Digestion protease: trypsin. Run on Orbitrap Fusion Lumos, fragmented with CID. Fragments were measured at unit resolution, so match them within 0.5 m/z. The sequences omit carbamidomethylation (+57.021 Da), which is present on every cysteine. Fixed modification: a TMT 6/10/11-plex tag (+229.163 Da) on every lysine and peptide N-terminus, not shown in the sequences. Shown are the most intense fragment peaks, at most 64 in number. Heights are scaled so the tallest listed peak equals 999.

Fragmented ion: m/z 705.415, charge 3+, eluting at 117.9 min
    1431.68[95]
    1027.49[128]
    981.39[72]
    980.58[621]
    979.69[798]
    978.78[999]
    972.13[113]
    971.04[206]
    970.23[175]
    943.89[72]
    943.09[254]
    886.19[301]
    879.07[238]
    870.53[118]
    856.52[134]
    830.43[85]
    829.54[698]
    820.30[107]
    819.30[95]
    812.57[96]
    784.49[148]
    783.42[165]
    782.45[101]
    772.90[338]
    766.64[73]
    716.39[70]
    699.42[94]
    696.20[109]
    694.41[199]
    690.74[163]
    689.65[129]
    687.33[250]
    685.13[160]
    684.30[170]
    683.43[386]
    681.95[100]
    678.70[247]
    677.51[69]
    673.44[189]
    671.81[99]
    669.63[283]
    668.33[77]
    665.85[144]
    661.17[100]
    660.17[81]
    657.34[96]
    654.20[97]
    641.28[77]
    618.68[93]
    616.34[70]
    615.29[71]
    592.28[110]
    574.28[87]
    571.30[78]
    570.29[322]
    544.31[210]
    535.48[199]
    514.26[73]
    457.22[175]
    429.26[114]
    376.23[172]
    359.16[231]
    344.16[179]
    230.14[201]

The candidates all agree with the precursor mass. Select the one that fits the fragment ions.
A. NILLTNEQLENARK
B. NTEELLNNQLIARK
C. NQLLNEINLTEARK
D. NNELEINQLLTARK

Which one? A, NILLTNEQLENARK. The b and y ions that match come to 15 for A, 7 for B, 4 for C and 4 for D.

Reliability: high, 99%
Fragment ions: 376.23 [y1+], 544.31 [y7++], 665.85 [y9++], 1431.68 [y10+], 716.39 [y10++], 772.90 [y11++], 829.54 [y12++], 886.19 [y13++], 344.16 [b1+], 457.22 [b2+], 570.29 [b3+], 683.43 [b4+], 1027.49 [b7+], 535.48 [y7-H2O++], 429.26 [a2+], 359.16 [y1-NH3+ or y4++], 571.30 [b3+ iso1], 684.30 [b4+ iso1]